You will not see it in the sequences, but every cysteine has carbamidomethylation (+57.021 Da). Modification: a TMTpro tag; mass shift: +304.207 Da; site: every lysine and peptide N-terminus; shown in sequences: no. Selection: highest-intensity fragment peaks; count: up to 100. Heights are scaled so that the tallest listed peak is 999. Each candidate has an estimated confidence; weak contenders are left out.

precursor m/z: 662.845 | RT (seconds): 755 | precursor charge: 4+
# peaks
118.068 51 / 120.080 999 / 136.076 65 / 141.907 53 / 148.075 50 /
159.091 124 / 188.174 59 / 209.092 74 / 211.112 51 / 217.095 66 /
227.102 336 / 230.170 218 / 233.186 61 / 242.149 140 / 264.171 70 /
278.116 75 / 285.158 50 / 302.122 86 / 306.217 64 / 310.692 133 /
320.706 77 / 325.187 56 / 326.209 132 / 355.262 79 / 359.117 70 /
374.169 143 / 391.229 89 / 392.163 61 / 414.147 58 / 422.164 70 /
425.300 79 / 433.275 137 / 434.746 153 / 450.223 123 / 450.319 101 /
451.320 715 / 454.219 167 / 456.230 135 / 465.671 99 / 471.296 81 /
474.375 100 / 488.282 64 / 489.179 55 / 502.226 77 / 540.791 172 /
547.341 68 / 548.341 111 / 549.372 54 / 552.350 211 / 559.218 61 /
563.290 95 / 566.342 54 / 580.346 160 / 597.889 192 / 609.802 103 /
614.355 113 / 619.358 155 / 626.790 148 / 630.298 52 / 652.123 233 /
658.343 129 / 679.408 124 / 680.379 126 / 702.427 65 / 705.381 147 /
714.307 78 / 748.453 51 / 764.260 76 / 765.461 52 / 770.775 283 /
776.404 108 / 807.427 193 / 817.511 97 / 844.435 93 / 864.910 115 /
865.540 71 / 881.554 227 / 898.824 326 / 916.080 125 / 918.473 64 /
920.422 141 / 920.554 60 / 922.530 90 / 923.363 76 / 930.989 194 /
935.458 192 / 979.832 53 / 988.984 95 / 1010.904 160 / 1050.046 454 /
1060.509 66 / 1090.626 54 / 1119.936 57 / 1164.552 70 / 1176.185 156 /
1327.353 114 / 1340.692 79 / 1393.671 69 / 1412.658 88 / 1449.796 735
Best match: QFVLQCESDPEFVQWK 90%
Chemical formula: C109[13C]14H184N24[15N]4O34S
Explained intensity: 25%
Bonds covered: 7 of 15
From protein: G protein-coupled receptor kinase 3 (GRK3, P35626)
Protein's organism: Homo sapiens
Fragment matches: imm F at 120.080; y1 at 451.320; a2 at 552.350; b2 at 580.346; y7 2+ at 619.358; y12-NH3 2+ at 920.422; b1 at 433.275; y2-NH3 2+ at 310.692; p-H2O 4+ at 658.343; b3 at 679.408; imm W at 159.091; y11 2+ at 864.910; b9-H2O at 1393.671; b5 at 920.554; y3 at 765.461

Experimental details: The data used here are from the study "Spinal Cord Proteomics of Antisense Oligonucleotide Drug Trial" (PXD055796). Sample from Homo sapiens. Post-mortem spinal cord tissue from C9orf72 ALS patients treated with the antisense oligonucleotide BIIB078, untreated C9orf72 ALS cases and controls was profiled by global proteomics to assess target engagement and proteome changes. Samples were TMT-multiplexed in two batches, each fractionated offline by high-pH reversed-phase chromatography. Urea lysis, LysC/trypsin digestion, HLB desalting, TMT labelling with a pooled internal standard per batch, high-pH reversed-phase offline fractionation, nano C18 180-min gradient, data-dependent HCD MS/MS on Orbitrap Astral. Experimental condition: run type: fraction series; material: spinal cord tissue; extract: high-pH reversed-phase peptide fraction; fraction: 87. The sample was digested using trypsin. The spectra come from Orbitrap Astral, and fragmentation was by HCD.